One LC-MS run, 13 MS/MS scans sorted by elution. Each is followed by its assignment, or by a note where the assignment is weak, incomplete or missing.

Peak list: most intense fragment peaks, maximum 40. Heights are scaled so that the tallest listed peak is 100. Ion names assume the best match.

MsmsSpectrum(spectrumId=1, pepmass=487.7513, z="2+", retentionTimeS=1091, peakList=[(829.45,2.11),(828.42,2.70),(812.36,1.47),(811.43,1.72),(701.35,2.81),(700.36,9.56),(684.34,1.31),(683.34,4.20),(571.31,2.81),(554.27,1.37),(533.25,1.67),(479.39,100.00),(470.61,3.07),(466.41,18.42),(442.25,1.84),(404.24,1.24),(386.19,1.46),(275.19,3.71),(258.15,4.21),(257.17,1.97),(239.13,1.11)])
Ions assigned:
| m/z | ion |
|---|---|
| 257.17 | y2-H2O |
| 275.19 | y2 |
| 404.24 | y3 |
| 442.25 | b3 |
| 554.27 | b4-NH3 |
| 571.31 | b4 |
| 683.34 | b5-NH3 |
| 684.34 | b5-NH3 iso1 |
| 700.36 | b5 |
| 701.35 | b5 iso1 |
| 828.42 | b6 |
Peptide: [Carbamyl]-RLEEEQK [85%]
Modifications: carbamylation on the N-terminus
Matched intensity: 20%
Taxon: Acidithiobacillus caldus

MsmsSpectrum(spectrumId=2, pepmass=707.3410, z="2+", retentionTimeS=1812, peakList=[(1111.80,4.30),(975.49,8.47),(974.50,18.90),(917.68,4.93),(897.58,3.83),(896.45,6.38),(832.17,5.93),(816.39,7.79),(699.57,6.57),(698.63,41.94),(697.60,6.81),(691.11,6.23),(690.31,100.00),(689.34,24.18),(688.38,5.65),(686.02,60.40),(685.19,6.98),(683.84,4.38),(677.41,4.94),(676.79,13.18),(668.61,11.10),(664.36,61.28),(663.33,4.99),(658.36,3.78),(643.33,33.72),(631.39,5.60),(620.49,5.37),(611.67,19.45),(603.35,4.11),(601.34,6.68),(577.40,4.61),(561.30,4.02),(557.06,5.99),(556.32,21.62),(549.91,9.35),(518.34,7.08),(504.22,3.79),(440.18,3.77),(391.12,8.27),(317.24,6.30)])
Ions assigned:
| m/z | ion |
|---|---|
| 440.18 | b3 |
| 518.34 | y5 |
| 556.32 | y11++ |
| 631.39 | y6 |
| 698.63 | parent-H2O++ |
| 816.39 | y8 |
| 896.45 | b8 |
| 897.58 | b8 iso1 |
| 917.68 | y9 |
| 974.50 | y10 |
| 975.49 | y10 iso1 |
Peptide: [Carbamyl]-MQHGTGQLGNTAR [80%]

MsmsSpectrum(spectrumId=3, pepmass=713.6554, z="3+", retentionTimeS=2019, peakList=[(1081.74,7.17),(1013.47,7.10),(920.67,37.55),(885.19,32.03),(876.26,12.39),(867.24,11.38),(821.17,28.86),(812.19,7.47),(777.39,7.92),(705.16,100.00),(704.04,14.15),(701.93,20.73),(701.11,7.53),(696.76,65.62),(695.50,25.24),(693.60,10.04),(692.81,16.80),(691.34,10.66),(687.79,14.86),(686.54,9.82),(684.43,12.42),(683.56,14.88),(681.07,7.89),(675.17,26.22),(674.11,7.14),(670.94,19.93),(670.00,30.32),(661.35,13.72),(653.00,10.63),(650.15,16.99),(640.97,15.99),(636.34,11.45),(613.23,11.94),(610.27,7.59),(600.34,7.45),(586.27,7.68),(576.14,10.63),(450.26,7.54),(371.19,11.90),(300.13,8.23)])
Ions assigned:
| m/z | ion |
|---|---|
| 300.13 | b3 |
| 371.19 | b4 |
| 586.27 | b6 |
| 610.27 | b12++ |
| 661.35 | y6 |
| 691.34 | y13++ |
| 695.50 | b14-H2O++ |
| 777.39 | y15++ |
| 812.19 | y16-H2O++ |
| 821.17 | y16++ |
| 867.24 | b18-H2O++ |
| 876.26 | b18++ or y17-H2O++ |
| 885.19 | y17++ |
| 920.67 | y9 or y18++ |
Peptide: [Carbamyl]-ANAAQSTADQAM[Oxidation]STANSANQK [35%]

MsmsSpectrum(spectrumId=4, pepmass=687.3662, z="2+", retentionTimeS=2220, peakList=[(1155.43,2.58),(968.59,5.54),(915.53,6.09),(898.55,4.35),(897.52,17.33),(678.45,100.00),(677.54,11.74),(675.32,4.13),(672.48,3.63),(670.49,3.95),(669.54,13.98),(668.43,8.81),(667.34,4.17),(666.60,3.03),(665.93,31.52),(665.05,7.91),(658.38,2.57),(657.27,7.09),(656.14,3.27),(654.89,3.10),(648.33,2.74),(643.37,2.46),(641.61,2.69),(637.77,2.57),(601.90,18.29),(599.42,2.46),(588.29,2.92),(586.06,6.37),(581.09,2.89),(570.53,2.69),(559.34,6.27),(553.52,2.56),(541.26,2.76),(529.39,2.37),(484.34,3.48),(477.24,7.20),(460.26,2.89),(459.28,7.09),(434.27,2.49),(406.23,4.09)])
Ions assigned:
| m/z | ion |
|---|---|
| 406.23 | b4 |
| 477.24 | b5 |
| 553.52 | y10++ |
| 588.29 | y5 |
| 601.90 | y11++ |
| 678.45 | parent-H2O++ |
| 897.52 | y8 |
| 898.55 | y8 iso1 |
| 915.53 | b9 |
| 968.59 | y9 |
Peptide: [Carbamyl]-GAPHAPLVEPQSK [85%]
Modifications: carbamylation on the N-terminus
Matched intensity: 51%
Taxon: Acidithiobacillus caldus

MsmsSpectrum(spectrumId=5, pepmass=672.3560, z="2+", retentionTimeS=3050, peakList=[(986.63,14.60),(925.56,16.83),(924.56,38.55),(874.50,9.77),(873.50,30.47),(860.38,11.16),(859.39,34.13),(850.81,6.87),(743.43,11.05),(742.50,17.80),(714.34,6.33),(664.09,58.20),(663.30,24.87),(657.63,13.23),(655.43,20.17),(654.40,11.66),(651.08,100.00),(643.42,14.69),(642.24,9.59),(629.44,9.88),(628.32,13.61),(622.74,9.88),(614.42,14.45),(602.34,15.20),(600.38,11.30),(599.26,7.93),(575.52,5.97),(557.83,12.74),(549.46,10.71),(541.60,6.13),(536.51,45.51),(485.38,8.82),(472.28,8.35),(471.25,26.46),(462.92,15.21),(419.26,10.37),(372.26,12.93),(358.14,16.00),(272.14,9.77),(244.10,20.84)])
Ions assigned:
| m/z | ion |
|---|---|
| 244.10 | y2 |
| 358.14 | b3 |
| 372.26 | y3 |
| 471.25 | b4 |
| 472.28 | b4 iso1 |
| 485.38 | y4 |
| 557.83 | y9++ |
| 599.26 | b10++ |
| 602.34 | b5 |
| 614.42 | y5 |
| 663.30 | parent-H2O++ |
| 742.50 | y6 |
| 743.43 | y6 iso1 |
| 859.39 | b7 |
| 860.38 | b7 iso1 |
| 873.50 | y7 |
| 874.50 | y7 iso1 |
| 986.63 | y8 |
Peptide: [Carbamyl]-GEQLMQELKPK [90%]
Modifications: carbamylation on the N-terminus
Matched intensity: 40%
Taxon: Acidithiobacillus caldus

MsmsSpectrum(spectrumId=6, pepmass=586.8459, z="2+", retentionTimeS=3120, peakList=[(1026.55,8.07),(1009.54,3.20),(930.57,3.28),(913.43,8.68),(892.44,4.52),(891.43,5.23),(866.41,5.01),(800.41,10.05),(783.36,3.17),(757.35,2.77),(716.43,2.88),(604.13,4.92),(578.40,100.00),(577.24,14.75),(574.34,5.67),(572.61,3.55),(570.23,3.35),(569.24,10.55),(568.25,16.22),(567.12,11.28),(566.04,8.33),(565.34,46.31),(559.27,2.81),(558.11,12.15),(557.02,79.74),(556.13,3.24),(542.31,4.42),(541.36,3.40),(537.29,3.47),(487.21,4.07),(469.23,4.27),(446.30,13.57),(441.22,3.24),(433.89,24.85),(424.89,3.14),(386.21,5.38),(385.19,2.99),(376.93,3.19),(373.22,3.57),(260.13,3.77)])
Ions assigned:
| m/z | ion |
|---|---|
| 260.13 | y2 |
| 373.22 | y3 |
| 604.13 | b4 |
| 716.43 | y6 |
| 783.36 | b6-NH3 |
| 800.41 | b6 |
| 913.43 | b7 |
| 1009.54 | b8-NH3 |
| 1026.55 | b8 |
Peptide: [Carbamyl]-QREFPVLLK [70%]

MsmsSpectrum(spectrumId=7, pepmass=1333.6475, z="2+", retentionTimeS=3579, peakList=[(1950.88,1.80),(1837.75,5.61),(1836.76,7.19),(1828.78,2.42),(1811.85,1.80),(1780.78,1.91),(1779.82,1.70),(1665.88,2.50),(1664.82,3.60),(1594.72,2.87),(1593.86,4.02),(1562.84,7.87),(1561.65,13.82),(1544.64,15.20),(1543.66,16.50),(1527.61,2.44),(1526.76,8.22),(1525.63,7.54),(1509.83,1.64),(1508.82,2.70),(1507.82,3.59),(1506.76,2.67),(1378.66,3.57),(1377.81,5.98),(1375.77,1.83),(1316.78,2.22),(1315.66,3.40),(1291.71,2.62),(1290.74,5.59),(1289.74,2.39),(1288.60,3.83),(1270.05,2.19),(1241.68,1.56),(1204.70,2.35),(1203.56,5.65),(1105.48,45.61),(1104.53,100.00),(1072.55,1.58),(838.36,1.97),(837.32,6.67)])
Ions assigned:
| m/z | ion |
|---|---|
| 837.32 | y7 |
| 838.36 | y7 iso1 |
| 1072.55 | b12 |
| 1104.53 | y10 |
| 1105.48 | y10 iso1 |
| 1203.56 | y11 |
| 1204.70 | y11 iso1 |
| 1288.60 | b14 |
| 1289.74 | b14 iso1 |
| 1290.74 | y12 |
| 1291.71 | y12 iso1 |
| 1375.77 | b15 |
| 1377.81 | y13 |
| 1378.66 | y13 iso1 |
| 1506.76 | y14 |
| 1543.66 | b17-H2O |
| 1544.64 | b17-H2O iso1 |
| 1561.65 | b17 |
| 1562.84 | b17 iso1 |
| 1593.86 | y15 |
| 1594.72 | y15 iso1 |
| 1664.82 | y16 |
| 1665.88 | y16 iso1 |
| 1811.85 | b20-NH3 |
| 1828.78 | b20 |
| 1836.76 | y18 |
| 1837.75 | y18 iso1 |
Peptide: TSNALASALGDASESSVPGLGQADYQR isolated at M+1 [90%]
Modifications: none
Matched intensity: 87%
Taxon: Acidithiobacillus caldus

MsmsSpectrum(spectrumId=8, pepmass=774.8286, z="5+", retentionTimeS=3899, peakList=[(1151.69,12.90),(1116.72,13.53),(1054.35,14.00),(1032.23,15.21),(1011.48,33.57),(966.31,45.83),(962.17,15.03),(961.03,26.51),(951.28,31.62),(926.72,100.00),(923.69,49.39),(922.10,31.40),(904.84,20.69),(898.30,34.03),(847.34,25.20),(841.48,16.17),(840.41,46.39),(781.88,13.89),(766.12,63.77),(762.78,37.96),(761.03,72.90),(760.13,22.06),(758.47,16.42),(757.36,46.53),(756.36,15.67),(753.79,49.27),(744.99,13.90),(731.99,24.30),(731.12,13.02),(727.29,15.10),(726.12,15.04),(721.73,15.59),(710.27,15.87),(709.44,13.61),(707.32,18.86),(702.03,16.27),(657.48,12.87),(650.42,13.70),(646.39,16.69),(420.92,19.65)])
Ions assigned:
| m/z | ion |
|---|---|
| 420.92 | y8++ |
| 646.39 | y6 |
| 731.12 | b20+++ or b14-H2O++ |
| 840.41 | y8 |
| 841.48 | y8 iso1 |
| 904.84 | y17++ |
| 961.03 | y18++ |
| 966.31 | b18-H2O++ or y26+++ |
| 1054.35 | y10 |
| 1151.69 | y11 |
Peptide: APIDKPVGPVQTQFGYHIIEVQATKPLTPPPLSAMK isolated at M+1 [50%] / APIDKPVGPVQTQ[Deamidated]FGYHIIEVQATKPLTPPPLSAMK [15%] / APIDKPVGPVQ[Deamidated]TQFGYHIIEVQATKPLTPPPLSAMK [15%]

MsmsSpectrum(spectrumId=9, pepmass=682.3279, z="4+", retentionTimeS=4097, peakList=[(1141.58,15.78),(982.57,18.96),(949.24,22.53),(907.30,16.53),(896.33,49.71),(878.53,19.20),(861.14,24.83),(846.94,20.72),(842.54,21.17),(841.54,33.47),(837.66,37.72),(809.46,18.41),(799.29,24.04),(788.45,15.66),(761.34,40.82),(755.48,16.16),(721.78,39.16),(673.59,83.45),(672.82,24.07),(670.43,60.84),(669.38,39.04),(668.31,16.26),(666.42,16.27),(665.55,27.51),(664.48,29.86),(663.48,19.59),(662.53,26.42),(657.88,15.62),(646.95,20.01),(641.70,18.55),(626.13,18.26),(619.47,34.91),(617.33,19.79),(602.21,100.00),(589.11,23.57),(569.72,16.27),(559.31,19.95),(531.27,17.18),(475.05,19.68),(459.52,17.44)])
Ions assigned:
| m/z | ion |
|---|---|
| 721.78 | b14++ |
| 788.45 | y8 |
| 896.33 | b17++ |
| 1141.58 | b22++ |
Peptide: IGIFDN[Deamidated]HSLDGSNAFSDFGTNALNAK [30%] / IGIFDNHSLDGSN[Deamidated]AFSDFGTNALNAK [20%]
The doubt is over which residue is modified.

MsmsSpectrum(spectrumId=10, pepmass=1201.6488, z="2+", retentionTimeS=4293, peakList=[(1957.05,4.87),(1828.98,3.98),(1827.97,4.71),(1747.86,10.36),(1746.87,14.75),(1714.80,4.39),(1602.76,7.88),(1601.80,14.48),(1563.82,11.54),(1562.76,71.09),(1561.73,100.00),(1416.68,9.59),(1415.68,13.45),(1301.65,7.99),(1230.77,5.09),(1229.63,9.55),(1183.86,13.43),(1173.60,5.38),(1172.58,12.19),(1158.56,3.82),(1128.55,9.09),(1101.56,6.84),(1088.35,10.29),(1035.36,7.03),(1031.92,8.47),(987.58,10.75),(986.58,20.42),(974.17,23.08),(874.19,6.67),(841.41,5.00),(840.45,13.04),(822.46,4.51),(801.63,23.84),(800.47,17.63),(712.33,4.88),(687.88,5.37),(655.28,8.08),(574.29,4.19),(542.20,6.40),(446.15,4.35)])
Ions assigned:
| m/z | ion |
|---|---|
| 446.15 | y3 |
| 574.29 | y4 |
| 655.28 | b6 |
| 712.33 | b7 |
| 800.47 | y6 |
| 801.63 | b15++ |
| 822.46 | b8-H2O |
| 840.45 | b8 |
| 841.41 | b8 iso1 |
| 874.19 | y15++ |
| 974.17 | y17++ |
| 986.58 | y8 |
| 987.58 | y8 iso1 |
| 1031.92 | y18++ |
| 1088.35 | y19++ |
| 1101.56 | y9 |
| 1128.55 | b20++ |
| 1172.58 | y10 |
| 1173.60 | y10 iso1 |
| 1229.63 | b11 |
| 1230.77 | b11 iso1 |
| 1301.65 | y11 |
| 1415.68 | b13 |
| 1416.68 | b13 iso1 |
| 1561.73 | y13 |
| 1562.76 | y13 iso1 |
| 1601.80 | b15 |
| 1602.76 | b15 iso1 |
| 1714.80 | b16 |
| 1746.87 | y15 |
| 1747.86 | y15 iso1 |
| 1827.97 | b17 |
| 1828.98 | b17 iso1 |
Peptide: ILLDAEGKPYEADADLLQLWK isolated at M+1 [99%]
Modifications: none
Matched intensity: 90%
Taxon: Acidithiobacillus caldus

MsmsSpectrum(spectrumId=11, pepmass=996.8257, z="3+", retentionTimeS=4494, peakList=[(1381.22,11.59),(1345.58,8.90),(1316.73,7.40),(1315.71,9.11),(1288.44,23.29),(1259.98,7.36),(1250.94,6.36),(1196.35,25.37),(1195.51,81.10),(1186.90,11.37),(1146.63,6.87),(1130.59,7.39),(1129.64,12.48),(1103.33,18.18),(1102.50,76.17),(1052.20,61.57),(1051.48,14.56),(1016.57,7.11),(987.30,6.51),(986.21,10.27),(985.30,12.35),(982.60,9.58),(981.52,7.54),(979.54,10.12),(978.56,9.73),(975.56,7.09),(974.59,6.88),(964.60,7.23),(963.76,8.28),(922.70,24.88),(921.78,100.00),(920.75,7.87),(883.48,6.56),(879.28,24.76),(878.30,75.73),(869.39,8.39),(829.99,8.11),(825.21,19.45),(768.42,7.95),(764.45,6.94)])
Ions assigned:
| m/z | ion |
|---|---|
| 764.45 | y7 |
| 768.42 | b7-NH3 |
| 829.99 | y15++ |
| 869.39 | b8-NH3 or y16-H2O++ |
| 878.30 | y16++ |
| 921.78 | y17++ or b17-H2O++ |
| 981.52 | b9-H2O |
| 982.60 | b9-NH3 |
| 1016.57 | y9 |
| 1052.20 | y19++ |
| 1102.50 | y20++ |
| 1129.64 | y10 |
| 1130.59 | y10 iso1 |
| 1146.63 | b10 |
| 1195.51 | y21++ |
| 1259.98 | y22++ |
| 1288.44 | y23++ |
| 1315.71 | y12 |
| 1316.73 | y12 iso1 |
| 1345.58 | y24++ |
Peptide: VEANGQWTLFSPN[Deamidated]EVADLHDLTGQAFK [75%] / VEANGQWTLFSPNEVADLHDLTGQAFK isolated at M+1 [5%]
Deamidation and a 13C precursor both add about 1 Da.

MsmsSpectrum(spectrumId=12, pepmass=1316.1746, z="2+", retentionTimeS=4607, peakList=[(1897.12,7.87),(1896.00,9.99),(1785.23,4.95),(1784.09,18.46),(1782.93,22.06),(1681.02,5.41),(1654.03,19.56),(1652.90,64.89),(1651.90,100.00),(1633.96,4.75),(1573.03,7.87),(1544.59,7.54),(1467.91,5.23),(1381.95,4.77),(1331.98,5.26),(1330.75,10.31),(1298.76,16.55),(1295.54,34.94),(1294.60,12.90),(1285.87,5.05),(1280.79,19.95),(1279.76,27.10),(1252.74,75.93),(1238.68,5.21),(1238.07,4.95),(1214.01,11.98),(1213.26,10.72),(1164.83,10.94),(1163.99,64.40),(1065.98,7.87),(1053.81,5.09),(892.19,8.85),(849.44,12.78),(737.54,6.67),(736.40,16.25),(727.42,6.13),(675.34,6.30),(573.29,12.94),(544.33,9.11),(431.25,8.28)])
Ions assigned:
| m/z | ion |
|---|---|
| 573.29 | b5 |
| 727.42 | y6 |
| 736.40 | b6 |
| 737.54 | b6 iso1 |
| 849.44 | b7 |
| 892.19 | y17++ |
| 1053.81 | y10 |
| 1163.99 | y22++ |
| 1213.26 | y23++ |
| 1279.76 | y12 |
| 1280.79 | y12 iso1 |
| 1467.91 | y14 |
| 1633.96 | y16-H2O |
| 1651.90 | y16 |
| 1652.90 | y16 iso1 |
| 1782.93 | y17 |
| 1784.09 | y17 iso1 |
| 1896.00 | y18 |
| 1897.12 | y18 iso1 |
Peptide: [Carbamyl]-YVPVAYLMPSSTPEAAAILQSSHR [40%]

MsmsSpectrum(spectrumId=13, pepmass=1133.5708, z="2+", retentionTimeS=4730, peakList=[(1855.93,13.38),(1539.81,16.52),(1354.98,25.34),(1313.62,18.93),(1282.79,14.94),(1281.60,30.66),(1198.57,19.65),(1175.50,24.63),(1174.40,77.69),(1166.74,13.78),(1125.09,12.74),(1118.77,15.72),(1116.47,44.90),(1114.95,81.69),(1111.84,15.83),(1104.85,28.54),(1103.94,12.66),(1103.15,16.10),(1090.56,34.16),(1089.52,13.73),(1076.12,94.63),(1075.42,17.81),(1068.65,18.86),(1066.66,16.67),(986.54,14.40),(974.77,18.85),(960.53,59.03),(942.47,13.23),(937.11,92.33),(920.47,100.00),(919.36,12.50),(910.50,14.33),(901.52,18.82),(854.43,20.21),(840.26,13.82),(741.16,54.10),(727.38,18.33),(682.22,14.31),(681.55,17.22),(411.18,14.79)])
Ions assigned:
| m/z | ion |
|---|---|
| 727.38 | y6 |
| 741.16 | b6 |
| 840.26 | y7 |
| 854.43 | b7 |
| 1068.65 | y9 |
| 1198.57 | b10 |
| 1313.62 | y11 |
| 1539.81 | b13 |
Peptide: [Carbamyl]-EQVVQNLVNMEVLSQYAMK [40%]

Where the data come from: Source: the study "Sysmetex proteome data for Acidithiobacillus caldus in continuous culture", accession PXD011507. Taxonomy: Acidithiobacillus caldus. Reference proteome of the acidophilic sulfur-oxidising bacterium Acidithiobacillus caldus grown axenically in continuous culture, part of a biomining project studying planktonic and biofilm cells of single and mixed acidophile cultures on chalcopyrite. Acetone-precipitated proteins dissolved in urea/thiourea, reduced with DTT, alkylated with iodoacetamide, digested with LysC then trypsin, desalted on STAGE tips; nano-LC with a 180 min gradient, Orbitrap MS/MS, positive mode, data-dependent acquisition. Conditions of this sample: strain: DSM 8584; genome: GCF_000175575.2; setting: axenic continuous culture, 38 °C; medium: Mackintosh basal salt medium with 5 mM potassium tetrathionate, pH 2.0. The protease here was trypsin. The spectra come from LTQ Orbitrap Elite, and fragmentation was by CID. The fragment scans are low resolution (about ±0.5 m/z).